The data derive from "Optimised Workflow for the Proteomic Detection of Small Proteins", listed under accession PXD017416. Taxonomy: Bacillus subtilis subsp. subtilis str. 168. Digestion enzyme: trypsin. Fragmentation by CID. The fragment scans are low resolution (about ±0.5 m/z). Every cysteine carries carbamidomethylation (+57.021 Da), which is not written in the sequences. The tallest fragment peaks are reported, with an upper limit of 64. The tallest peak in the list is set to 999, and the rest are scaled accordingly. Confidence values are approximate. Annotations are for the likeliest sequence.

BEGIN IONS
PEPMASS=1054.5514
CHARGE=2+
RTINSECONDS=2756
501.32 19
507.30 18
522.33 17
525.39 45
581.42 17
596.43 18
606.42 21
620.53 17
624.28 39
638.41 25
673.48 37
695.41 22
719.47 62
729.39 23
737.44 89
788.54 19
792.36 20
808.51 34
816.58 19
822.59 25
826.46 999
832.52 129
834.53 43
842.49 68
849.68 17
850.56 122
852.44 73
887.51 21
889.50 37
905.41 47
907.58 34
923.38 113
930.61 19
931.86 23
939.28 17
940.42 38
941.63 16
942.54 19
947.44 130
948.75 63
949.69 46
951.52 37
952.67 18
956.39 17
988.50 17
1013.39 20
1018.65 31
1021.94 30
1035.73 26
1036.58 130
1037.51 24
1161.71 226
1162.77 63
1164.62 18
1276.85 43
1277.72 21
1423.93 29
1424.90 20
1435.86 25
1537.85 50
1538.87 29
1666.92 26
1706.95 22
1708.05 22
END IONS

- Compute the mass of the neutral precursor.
  Applying (m/z − 1.00728) × 2 yields 2107.088 Da.

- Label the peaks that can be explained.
  673.48 (y6), 788.54 (y7), 832.52 (b7), 947.44 (b8), 951.52 (y8), 952.67 (y8 iso1), 1161.71 (y10), 1162.77 (y10 iso1), 1276.85 (y11), 1277.72 (y11 iso1), 1423.93 (y12), 1424.90 (y12 iso1), 1435.86 (b12), 1537.85 (y13), 1538.87 (y13 iso1), 1666.92 (y14), 1706.95 (b15), 1708.05 (b15 iso1)

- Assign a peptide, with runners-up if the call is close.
  SKILENFDPIYDATVVQR (99%)